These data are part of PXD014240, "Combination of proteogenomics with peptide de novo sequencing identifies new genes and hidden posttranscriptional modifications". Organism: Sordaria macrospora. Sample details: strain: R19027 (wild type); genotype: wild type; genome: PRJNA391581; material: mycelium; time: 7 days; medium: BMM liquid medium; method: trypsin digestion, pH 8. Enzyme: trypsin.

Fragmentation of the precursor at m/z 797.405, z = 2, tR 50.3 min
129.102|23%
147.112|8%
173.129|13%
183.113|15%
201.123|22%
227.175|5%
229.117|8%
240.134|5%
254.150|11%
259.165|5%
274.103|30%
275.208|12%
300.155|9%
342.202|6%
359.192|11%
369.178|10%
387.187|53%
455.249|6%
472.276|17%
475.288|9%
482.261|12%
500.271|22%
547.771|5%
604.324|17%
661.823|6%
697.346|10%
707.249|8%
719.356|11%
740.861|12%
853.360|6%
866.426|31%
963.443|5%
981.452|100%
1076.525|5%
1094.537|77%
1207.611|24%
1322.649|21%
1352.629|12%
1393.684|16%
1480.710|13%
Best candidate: ISADLIDFDEAEKK, high, 99%
Elemental formula: C70H112N16O26 | Intensity explained: 94% | Bond coverage: 12 of 13 | Taxon: Sordaria macrospora | Observed mass: 1592.795 Da
Labelled peaks:
129.102|23% "y1-H2O"
147.112|8% "y1"
173.129|13% "a2"
183.113|15% "b2-H2O"
201.123|22% "b2"
227.175|5% "internal LI"
229.117|8% "internal DL"
240.134|5% "?"
254.150|11% "b3-H2O"
259.165|5% "?"
274.103|30% "internal SAD"
275.208|12% "y2"
300.155|9% "internal ADL"
342.202|6% "internal DLI"
359.192|11% "a4"
369.178|10% "b4-H2O"
387.187|53% "b4"
455.249|6% "?"
472.276|17% "a5"
475.288|9% "y4"
482.261|12% "b5-H2O"
500.271|22% "b5"
547.771|5% "y9(2+)"
604.324|17% "y5"
661.823|6% "y11(2+)"
697.346|10% "y12(2+)"
707.249|8% "?"
719.356|11% "y6"
740.861|12% "y13(2+)"
853.360|6% "?"
866.426|31% "y7"
963.443|5% "y8-H2O"
981.452|100% "y8"
1076.525|5% "y9-H2O"
1094.537|77% "y9"
1207.611|24% "y10"
1322.649|21% "y11"
1352.629|12% "?"
1393.684|16% "y12"
1480.710|13% "y13"